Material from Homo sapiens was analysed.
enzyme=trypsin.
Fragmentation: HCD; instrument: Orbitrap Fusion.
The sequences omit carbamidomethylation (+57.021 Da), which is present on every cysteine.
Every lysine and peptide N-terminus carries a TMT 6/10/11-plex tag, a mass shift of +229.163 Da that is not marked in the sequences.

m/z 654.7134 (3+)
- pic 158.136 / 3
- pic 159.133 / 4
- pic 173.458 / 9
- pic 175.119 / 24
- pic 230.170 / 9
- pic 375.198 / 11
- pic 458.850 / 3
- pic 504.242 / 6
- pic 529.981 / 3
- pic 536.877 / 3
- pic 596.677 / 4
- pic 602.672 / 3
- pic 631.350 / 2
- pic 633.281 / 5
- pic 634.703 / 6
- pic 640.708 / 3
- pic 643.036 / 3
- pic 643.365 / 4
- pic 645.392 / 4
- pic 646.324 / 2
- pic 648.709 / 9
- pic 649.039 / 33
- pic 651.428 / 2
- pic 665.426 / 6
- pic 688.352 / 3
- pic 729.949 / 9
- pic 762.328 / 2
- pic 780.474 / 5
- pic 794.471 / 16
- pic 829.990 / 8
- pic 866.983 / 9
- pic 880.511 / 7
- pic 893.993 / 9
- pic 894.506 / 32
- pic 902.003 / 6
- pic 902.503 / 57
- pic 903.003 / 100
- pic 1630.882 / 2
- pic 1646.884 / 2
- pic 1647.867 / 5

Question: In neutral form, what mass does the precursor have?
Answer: A neutral mass of 1961.118 Da follows from (m/z − 1.00728) × 3.

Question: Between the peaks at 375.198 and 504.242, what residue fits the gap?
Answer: Delta = 129.044; match: glutamate (E) (residue mass 129.043).

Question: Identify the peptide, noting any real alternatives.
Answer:
- KKQQEEEAER (confident)

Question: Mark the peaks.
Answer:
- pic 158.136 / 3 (unknown)
- pic 159.133 / 4 (unknown)
- pic 173.458 / 9 (unknown)
- pic 175.119 / 24 (y1)
- pic 230.170 / 9 (tag ion)
- pic 375.198 / 11 (y3)
- pic 458.850 / 3 (unknown)
- pic 504.242 / 6 (y4)
- pic 529.981 / 3 (unknown)
- pic 536.877 / 3 (b3^2+)
- pic 596.677 / 4 (unknown)
- pic 602.672 / 3 (unknown)
- pic 631.350 / 2 (unknown)
- pic 633.281 / 5 (y5)
- pic 634.703 / 6 (unknown)
- pic 640.708 / 3 (unknown)
- pic 643.036 / 3 (unknown)
- pic 643.365 / 4 (unknown)
- pic 645.392 / 4 (unknown)
- pic 646.324 / 2 (unknown)
- pic 648.709 / 9 (precursor-18^3+)
- pic 649.039 / 33 (precursor-17^3+)
- pic 651.428 / 2 (unknown)
- pic 665.426 / 6 (b5^2+)
- pic 688.352 / 3 (y9^2+)
- pic 729.949 / 9 (b6^2+)
- pic 762.328 / 2 (y6)
- pic 780.474 / 5 (unknown)
- pic 794.471 / 16 (b7^2+)
- pic 829.990 / 8 (b8^2+)
- pic 866.983 / 9 (unknown)
- pic 880.511 / 7 (unknown)
- pic 893.993 / 9 (unknown)
- pic 894.506 / 32 (b9^2+)
- pic 902.003 / 6 (unknown)
- pic 902.503 / 57 (unknown)
- pic 903.003 / 100 (unknown)
- pic 1630.882 / 2 (unknown)
- pic 1646.884 / 2 (unknown)
- pic 1647.867 / 5 (unknown)

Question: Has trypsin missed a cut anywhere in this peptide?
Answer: The number of missed sites is 2: after K1 and K2.

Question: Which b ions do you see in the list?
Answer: b3, b5, b6, b7, b8 and b9.